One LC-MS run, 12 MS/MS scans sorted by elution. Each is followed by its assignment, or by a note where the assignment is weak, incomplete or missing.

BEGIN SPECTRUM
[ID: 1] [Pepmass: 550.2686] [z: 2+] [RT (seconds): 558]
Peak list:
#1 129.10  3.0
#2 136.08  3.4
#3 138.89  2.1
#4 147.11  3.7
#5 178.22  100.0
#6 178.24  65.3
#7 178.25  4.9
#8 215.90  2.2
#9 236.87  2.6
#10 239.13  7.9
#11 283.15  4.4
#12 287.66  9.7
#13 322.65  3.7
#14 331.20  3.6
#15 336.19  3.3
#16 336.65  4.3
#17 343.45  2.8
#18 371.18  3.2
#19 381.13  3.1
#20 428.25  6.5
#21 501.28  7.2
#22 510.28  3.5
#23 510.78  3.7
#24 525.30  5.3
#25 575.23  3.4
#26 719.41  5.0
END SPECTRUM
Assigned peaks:
129.10 y1-H2O
147.11 y1
239.13 b5-H3PO4++
283.15 b3-H3PO4
287.66 b6-H3PO4++
331.20 y3
336.19 b7-H3PO4++
336.65 b6++
381.13 b3
428.25 y4
501.28 precursor-H3PO4++
525.30 y5
575.23 b5
719.41 y7
Rank 1: GRS[Phospho]PPPPPSK
Probability correct: 95%
Modified residues: phosphorylation on S3
Mass error: +0.3 ppm
Explained intensity: 26%

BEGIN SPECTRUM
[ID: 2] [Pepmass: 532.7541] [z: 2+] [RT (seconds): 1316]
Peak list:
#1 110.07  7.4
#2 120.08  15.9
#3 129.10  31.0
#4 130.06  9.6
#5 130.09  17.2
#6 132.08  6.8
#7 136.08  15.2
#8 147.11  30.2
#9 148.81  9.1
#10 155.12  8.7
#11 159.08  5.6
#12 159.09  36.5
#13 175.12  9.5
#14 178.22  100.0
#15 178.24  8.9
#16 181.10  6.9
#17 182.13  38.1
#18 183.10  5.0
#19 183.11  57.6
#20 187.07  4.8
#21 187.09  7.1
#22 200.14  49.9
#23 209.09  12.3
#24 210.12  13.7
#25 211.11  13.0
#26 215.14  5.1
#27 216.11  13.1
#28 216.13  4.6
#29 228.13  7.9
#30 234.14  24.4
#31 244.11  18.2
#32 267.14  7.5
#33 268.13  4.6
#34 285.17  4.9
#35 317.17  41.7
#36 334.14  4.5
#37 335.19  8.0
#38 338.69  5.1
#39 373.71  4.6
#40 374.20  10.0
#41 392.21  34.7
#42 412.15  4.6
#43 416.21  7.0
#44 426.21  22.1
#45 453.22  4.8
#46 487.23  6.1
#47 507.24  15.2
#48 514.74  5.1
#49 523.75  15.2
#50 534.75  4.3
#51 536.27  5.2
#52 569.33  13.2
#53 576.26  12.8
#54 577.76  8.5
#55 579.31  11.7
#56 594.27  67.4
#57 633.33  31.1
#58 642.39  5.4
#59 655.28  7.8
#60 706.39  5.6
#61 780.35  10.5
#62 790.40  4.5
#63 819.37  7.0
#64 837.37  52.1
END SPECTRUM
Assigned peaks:
129.10 y1-H2O
130.09 y1-NH3
147.11 y1
159.08 GT internal
159.09 W immonium
200.14 a2
210.12 b2-H2O
211.11 b2-NH3
216.11 GW-CO internal
216.13 y2-H2O
228.13 b2
234.14 y2
244.11 GW internal
267.14 b3-H2O
268.13 b3-NH3
335.19 y3
374.20 y4-H2O
392.21 y4
453.22 b4-H2O
507.24 y5
523.75 precursor-H2O++
576.26 y6-H2O
594.27 y6
655.28 b6-H2O
780.35 y7
819.37 y8-H2O
837.37 y8
Rank 1: QVGWSN[Deamidated]GTSK
Probability correct: 99%
Modified residues: deamidation on N6
Mass error: +0.2 ppm
Explained intensity: 50%

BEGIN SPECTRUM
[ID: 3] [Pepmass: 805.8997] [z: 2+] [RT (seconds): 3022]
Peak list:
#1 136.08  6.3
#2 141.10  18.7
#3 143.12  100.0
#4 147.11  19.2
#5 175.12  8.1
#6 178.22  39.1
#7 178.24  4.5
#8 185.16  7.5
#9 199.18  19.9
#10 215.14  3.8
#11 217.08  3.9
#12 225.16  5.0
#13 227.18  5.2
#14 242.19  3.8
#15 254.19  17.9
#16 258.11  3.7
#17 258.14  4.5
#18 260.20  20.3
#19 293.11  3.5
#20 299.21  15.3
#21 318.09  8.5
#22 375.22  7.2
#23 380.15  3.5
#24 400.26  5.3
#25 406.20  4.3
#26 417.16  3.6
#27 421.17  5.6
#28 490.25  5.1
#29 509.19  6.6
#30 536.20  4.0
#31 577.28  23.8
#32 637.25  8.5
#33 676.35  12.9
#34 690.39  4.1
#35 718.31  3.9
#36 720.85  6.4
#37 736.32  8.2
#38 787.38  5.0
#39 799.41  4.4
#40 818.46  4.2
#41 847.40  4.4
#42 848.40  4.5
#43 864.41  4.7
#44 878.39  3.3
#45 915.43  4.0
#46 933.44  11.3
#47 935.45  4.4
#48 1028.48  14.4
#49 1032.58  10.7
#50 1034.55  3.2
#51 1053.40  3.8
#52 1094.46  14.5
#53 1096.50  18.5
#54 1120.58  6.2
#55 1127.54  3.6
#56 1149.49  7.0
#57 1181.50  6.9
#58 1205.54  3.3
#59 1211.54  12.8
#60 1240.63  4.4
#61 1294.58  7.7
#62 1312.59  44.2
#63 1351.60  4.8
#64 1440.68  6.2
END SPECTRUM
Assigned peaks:
136.08 Y immonium
143.12 a1
147.11 y1
217.08 TD internal
242.19 y2-H2O
258.11 EQ internal
260.20 y2
293.11 YE internal
299.21 b2
318.09 SDD internal
375.22 y3
380.15 TDY internal
400.26 b3
417.16 VSDD internal
421.17 YEQ internal
490.25 y4
509.19 TDYE internal
577.28 y5
676.35 y6
720.85 y12++
787.38 y7-NH3
915.43 y8-H2O
933.44 y8
935.45 b7
1211.54 y10
1294.58 y11-H2O
1312.59 y11
1351.60 b11
1440.68 y12
Rank 1: [Carbamidomethyl]-LKTDYEQVSDDIK
Probability correct: 80%

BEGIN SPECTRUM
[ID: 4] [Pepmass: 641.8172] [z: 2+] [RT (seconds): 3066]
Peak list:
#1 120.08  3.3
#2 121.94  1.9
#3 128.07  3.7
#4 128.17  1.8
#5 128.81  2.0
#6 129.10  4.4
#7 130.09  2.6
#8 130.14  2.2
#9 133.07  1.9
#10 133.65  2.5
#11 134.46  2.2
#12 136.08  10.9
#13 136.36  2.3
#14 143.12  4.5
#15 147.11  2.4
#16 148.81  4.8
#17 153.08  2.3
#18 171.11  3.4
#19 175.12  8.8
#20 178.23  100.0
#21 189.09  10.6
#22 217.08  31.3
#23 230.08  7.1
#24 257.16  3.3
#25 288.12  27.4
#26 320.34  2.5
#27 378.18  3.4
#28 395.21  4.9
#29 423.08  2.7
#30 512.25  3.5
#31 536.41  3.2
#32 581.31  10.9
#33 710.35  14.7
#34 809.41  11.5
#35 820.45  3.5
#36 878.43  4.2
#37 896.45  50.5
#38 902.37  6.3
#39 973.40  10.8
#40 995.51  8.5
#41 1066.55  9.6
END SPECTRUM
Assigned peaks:
136.08 Y immonium
143.12 AV-CO internal
171.11 AV internal
175.12 y1
189.09 a2
217.08 b2
288.12 b3
378.18 y3-NH3
395.21 y3
581.31 y5
710.35 y6
809.41 y7
878.43 y8-H2O
896.45 y8
995.51 y9
1066.55 y10
Rank 1: SEAVSVESVYGR
Probability correct: 99%
Modified residues: none
Mass error: -0.2 ppm
Explained intensity: 54%
Peptide ends: one end was not made by the enzyme

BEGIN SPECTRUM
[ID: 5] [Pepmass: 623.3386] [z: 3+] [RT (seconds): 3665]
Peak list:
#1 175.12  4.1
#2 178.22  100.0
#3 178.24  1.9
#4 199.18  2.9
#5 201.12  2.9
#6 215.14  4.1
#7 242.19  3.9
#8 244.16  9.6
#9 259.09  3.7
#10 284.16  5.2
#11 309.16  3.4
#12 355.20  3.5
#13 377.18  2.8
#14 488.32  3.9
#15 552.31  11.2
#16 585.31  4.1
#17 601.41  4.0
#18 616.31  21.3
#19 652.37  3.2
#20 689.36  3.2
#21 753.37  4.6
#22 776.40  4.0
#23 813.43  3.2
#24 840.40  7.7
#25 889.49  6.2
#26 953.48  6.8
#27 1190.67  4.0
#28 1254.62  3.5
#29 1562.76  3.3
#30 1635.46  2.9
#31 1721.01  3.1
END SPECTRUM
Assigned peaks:
242.19 b2
244.16 y2
355.20 y3-NH3
377.18 y6++
552.31 y5-CH4SO
616.31 y5
753.37 y6
776.40 y7-CH4SO
813.43 y14++
840.40 y7
889.49 y8-CH4SO
953.48 y8
Rank 1: LKEELSTLLSHPM[Oxidation]QPK with an M+1 precursor
Probability correct: 90%
Modified residues: oxidation on M13
Explained intensity: 34%

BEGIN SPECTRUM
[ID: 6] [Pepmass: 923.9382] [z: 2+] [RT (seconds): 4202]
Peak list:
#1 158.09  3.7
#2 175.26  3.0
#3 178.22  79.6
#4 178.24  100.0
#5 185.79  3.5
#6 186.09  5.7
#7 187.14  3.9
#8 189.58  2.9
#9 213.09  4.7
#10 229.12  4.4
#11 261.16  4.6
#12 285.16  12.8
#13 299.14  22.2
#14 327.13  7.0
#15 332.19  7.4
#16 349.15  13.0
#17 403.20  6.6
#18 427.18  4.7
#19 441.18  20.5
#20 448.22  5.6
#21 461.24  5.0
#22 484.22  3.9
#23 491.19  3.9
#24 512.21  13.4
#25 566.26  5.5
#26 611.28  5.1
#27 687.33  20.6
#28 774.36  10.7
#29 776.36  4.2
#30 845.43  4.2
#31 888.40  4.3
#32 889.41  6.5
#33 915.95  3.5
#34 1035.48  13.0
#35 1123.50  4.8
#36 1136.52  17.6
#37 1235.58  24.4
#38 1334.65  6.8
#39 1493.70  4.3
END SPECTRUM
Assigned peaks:
261.16 y2
285.16 NAV internal
299.14 a2
327.13 b2
332.19 y3
349.15 YNA internal
427.18 PEEA internal
441.18 b3
461.24 y4
512.21 b4
611.28 b5
687.33 y6
774.36 y7
888.40 y8
889.41 y8 isotope
1035.48 y9
1136.52 y10
1235.58 y11
1334.65 y12
Rank 1: YYNAVVTFNSPEEANK with an M+1 precursor
Probability correct: 99%
Modified residues: none
Explained intensity: 46%

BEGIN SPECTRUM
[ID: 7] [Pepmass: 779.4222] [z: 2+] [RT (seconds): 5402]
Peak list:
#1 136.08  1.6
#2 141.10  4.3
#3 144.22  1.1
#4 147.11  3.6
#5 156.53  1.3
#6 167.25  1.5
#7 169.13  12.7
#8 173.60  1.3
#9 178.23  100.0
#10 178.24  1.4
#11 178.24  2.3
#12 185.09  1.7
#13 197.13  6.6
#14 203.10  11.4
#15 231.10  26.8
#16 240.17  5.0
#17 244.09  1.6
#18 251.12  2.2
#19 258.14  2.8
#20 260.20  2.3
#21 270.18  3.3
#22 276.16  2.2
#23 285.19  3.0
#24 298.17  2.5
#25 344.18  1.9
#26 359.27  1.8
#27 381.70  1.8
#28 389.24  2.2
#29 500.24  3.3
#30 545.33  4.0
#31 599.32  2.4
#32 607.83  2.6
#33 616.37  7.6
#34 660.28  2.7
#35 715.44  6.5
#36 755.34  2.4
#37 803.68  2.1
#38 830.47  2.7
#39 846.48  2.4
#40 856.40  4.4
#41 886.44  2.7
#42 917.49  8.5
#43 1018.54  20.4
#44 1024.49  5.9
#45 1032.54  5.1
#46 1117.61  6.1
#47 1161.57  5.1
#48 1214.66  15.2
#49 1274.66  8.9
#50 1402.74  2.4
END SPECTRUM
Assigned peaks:
147.11 y1
203.10 a2
231.10 b2
260.20 y2
298.17 PVT internal
344.18 b3
359.27 y3
500.24 PVTSD internal
545.33 y5
599.32 y12-NH3++
607.83 y12++
616.37 y6
715.44 y7
830.47 y8
917.49 y9
1018.54 y10
1117.61 y11
1214.66 y12
Rank 1: TELPVTSDVAGEVLK
Probability correct: 99%
Modified residues: none
Mass error: +0.1 ppm
Explained intensity: 39%
Peptide ends: one end was not made by the enzyme

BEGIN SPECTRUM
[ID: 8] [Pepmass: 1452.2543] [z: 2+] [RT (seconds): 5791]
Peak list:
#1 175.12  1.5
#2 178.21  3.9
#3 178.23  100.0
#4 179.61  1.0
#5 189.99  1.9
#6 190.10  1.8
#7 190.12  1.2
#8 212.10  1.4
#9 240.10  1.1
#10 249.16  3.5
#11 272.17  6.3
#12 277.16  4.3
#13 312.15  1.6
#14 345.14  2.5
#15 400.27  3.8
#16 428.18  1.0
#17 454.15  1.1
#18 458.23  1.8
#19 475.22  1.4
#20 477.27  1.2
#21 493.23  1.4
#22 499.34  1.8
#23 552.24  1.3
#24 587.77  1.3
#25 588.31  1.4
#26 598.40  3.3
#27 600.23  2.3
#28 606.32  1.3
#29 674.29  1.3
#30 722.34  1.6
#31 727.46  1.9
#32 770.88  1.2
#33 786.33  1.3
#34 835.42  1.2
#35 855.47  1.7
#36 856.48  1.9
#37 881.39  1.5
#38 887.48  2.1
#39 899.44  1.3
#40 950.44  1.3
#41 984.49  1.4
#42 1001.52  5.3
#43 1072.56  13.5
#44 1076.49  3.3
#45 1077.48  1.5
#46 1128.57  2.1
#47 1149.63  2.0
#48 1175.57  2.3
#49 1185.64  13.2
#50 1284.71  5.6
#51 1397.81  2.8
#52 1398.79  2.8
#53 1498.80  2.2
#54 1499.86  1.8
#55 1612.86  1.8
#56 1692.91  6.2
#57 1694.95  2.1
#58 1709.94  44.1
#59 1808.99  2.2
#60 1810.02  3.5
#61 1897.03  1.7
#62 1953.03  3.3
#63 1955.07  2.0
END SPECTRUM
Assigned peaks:
175.12 y1
212.10 PN internal
249.16 a2
272.17 y2
277.16 b2
345.14 SEQ internal
400.27 y3
458.23 LSEQ internal
477.27 b4
493.23 YLSE internal
499.34 y4
588.31 b5-H2O
598.40 y5
606.32 b5
727.46 y6
835.42 b7
855.47 y15++
887.48 y7
950.44 b8
984.49 y8-NH3
1001.52 y8
1072.56 y9
1076.49 b10-H2O
1077.48 b10-NH3
1175.57 b11-H2O
1185.64 y10
1284.71 y11
1397.81 y12
1612.86 y14
1692.91 y15-NH3
1709.94 y15
1808.99 y16
1953.03 y18
Rank 1: LYLSEQTDGSVPNTLVIANC[Carbamidomethyl]EVVKPR with an M+1 precursor
Probability correct: 99%
Modified residues: carbamidomethylation on C20
Explained intensity: 50%
Source protein: WD-40 repeat-containing protein MSI4 (MSI4, O22607)

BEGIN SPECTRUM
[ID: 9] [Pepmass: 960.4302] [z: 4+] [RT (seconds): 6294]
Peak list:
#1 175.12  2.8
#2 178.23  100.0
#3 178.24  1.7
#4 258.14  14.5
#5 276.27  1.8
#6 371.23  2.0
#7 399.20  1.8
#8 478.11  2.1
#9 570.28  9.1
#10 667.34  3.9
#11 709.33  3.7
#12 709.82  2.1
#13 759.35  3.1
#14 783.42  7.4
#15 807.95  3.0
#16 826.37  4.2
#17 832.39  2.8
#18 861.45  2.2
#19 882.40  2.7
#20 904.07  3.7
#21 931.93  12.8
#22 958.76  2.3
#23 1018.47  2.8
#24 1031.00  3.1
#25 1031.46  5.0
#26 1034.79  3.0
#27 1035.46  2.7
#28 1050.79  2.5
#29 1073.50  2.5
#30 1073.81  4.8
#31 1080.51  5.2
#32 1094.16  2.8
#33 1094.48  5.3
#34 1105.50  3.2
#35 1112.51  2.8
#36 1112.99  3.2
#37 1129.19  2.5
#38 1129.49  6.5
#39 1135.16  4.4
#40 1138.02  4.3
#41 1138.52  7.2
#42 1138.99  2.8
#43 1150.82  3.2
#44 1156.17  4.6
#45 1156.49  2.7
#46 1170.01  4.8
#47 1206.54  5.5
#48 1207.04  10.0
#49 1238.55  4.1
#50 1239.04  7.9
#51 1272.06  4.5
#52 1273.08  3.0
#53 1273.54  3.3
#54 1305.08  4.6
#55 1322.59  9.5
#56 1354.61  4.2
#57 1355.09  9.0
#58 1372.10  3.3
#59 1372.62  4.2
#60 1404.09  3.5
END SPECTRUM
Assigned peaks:
175.12 y1
258.14 b3
371.23 b4
570.28 y9++
667.34 y5
709.33 y11++
832.39 y13++
882.40 b9-NH3
931.93 y15++
1080.51 y18-CH4SO++
1094.16 y27+++
1112.51 y18++
1129.49 b30+++
1138.02 y19-CH4SO++
1138.52 y19-CH4SO++ isotope
1156.17 y29+++
1170.01 y19++
1206.54 y20-CH4SO++
1207.04 y20-CH4SO++ isotope
1238.55 y20++
1239.04 y20++ isotope
1322.59 y22-CH4SO++
1354.61 y22++
Rank 1: SGILGENNNMVTMHDVM[Oxidation]DAQFVYDNSRDESYLR with an M+2 precursor
Probability correct: 85%
Modified residues: oxidation on M17
Explained intensity: 37%

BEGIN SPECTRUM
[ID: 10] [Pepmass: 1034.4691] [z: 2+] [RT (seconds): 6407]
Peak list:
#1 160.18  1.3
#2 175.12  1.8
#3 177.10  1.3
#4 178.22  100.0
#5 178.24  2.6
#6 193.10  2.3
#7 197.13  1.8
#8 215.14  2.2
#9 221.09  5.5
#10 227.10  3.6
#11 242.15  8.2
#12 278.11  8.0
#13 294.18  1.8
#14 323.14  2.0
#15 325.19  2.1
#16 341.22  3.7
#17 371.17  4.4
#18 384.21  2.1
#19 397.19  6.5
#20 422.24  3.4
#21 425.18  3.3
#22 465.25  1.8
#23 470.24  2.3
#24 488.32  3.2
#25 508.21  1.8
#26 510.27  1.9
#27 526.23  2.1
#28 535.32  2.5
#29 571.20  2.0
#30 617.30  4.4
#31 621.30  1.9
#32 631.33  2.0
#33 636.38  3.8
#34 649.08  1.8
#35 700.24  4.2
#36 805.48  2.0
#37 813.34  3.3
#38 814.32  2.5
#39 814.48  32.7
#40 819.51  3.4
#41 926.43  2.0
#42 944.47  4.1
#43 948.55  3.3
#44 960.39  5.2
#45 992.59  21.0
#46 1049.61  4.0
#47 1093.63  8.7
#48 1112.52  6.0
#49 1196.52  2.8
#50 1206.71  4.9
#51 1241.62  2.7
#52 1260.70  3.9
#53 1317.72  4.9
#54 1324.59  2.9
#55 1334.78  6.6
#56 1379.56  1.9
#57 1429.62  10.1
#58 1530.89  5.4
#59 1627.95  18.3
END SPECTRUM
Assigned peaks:
193.10 a2
221.09 b2
278.11 b3
371.17 y3
397.19 a4
425.18 b4
470.24 y4
617.30 y5
621.30 b6-H2O
1429.62 y13
Rank 1: GYGFITPDDGGEELFVHQS
Probability correct: 90%
Modified residues: none
Mass error: +0.7 ppm
Explained intensity: 13%
Peptide ends: one end was not made by the enzyme

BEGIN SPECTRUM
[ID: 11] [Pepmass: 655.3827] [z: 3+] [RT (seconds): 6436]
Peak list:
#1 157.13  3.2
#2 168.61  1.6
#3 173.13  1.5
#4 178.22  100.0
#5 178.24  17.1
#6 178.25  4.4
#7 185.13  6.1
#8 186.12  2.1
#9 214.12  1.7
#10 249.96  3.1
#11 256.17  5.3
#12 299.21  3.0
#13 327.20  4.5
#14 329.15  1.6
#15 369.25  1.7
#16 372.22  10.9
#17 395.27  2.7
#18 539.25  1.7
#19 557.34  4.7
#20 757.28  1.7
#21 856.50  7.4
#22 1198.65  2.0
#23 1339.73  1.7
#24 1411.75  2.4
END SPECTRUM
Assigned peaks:
157.13 a2
185.13 b2
214.12 AAA internal
256.17 b3
299.21 a4
327.20 b4
329.15 VDN internal
369.25 AAIL internal
372.22 y4
557.34 y5
856.50 y7
1198.65 y10
Rank 1: LAAAILGGVDNIWIK[Carbamidomethyl]PGAK
Probability correct: 40%

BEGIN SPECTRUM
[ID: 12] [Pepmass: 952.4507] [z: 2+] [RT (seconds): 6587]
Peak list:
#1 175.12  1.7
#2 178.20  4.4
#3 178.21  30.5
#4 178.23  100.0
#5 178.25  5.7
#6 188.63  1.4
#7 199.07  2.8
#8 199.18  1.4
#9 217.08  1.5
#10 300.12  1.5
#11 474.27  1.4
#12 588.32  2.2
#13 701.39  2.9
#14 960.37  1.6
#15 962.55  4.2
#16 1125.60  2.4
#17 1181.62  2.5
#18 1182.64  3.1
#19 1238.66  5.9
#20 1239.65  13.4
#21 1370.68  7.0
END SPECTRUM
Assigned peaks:
175.12 y1
199.07 b2-H2O
217.08 b2
300.12 b3-H2O
474.27 y4
588.32 y5
701.39 y6
1181.62 y10
1182.64 y10 isotope
1238.66 y11
1239.65 y11 isotope
Rank 1: ESTSEMGGYFILNGIER with an M+1 precursor
Probability correct: 80%
Could also be: ESTSEMGGYFILN[Deamidated]GIER - 10%

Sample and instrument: Sample origin: Arabidopsis thaliana. Conditions of this sample: strain: Col-0; method: IP-MS, 140 min gradient, Orbitrap. Protein digestion was performed with trypsin. Spectra were acquired by HCD fragmentation.